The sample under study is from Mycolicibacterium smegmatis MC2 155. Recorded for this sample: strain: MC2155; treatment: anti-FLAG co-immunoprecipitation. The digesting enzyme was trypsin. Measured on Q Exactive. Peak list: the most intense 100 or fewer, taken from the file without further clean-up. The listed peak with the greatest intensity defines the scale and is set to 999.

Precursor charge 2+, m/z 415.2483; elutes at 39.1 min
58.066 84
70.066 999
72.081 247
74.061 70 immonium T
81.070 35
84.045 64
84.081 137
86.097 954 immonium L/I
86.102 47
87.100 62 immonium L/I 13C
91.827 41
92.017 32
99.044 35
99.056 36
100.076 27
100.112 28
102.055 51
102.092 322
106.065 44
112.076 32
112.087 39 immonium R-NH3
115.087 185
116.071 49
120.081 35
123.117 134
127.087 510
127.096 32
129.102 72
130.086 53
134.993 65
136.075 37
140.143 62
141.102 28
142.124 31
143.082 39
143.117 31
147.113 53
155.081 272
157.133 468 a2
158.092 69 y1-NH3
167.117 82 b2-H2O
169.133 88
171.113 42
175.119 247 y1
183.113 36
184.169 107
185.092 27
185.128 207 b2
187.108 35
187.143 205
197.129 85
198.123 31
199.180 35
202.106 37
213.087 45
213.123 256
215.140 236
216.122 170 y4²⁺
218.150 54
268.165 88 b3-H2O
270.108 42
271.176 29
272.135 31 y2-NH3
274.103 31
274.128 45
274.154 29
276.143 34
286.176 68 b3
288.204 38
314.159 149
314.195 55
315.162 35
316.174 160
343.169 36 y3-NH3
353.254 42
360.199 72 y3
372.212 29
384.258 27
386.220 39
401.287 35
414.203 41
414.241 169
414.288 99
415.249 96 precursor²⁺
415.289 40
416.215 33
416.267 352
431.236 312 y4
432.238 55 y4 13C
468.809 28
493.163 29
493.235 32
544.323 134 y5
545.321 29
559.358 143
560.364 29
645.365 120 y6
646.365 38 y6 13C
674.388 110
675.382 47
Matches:
- ALTLAANR, high
Modified residues: none | Calculated mass: 828.4818 Da | Error: +0.4 ppm | Bond coverage: 5 of 7 | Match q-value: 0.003 | Protein: ATP synthase gamma chain (atpG, A0R201) | Position in protein: 276-283 | Organism: Mycolicibacterium smegmatis | Observed mass: 828.482 Da